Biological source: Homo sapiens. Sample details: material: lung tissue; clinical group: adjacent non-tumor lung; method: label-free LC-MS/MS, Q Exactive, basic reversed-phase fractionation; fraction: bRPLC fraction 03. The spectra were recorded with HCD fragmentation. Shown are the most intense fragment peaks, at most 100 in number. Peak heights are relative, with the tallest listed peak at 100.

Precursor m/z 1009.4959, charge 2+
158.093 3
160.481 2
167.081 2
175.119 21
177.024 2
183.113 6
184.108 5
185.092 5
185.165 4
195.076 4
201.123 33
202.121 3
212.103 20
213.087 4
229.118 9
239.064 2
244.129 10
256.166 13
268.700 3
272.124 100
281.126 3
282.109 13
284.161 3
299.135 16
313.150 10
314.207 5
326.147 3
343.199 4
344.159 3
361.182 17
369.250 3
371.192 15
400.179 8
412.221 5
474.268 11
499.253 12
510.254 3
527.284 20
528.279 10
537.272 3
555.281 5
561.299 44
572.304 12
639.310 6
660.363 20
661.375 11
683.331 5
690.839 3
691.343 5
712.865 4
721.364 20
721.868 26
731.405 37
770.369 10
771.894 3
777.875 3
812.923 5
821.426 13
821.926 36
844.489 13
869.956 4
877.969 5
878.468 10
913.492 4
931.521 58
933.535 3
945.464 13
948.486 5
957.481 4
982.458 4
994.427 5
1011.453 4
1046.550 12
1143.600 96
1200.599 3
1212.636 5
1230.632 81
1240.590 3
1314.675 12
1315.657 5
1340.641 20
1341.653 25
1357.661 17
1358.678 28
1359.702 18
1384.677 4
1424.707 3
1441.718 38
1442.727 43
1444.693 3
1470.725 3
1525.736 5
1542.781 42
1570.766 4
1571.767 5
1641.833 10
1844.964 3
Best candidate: [+43.0058]-GDIVMTQSPDSLAVSLGER, probability 99%
Modifications: carbamylation on the N-terminus | Calculated mass: 2016.9786 Da | Precursor error: -0.7 ppm | Share of listed intensity explained: 50% | Protein match: Immunoglobulin kappa variable 4-1 (IGKV4-1, P06312) | Residues whose order the peaks leave open: G1-Q7, G17-E18
Peaks accounted for:
- 175.12: y1+
- 361.18: y3+
- 474.27: y4+
- 561.30: y5+
- 660.36: y6+
- 731.41: y7+
- 844.49: y8+
- 931.52: y9+
- 1046.55: y10+
- 1143.60: y11+
- 572.30: y11++
- 1230.63: y12+
- 158.09: y1-NH3+
- 344.16: y3-NH3+
- 1341.65: y13-NH3+
- 1441.72: y14-H2O+
- 721.36: y14-H2O++
- 167.08: internal SP-H2O
- 183.11: internal SL-H2O
- 185.09: internal SP
- 201.12: internal SL
- 213.09: internal PD
- 229.12: internal DI
- 313.15: internal QSP
- 721.87: y14-H2O++ isotope
- 1442.73: y14-H2O+ isotope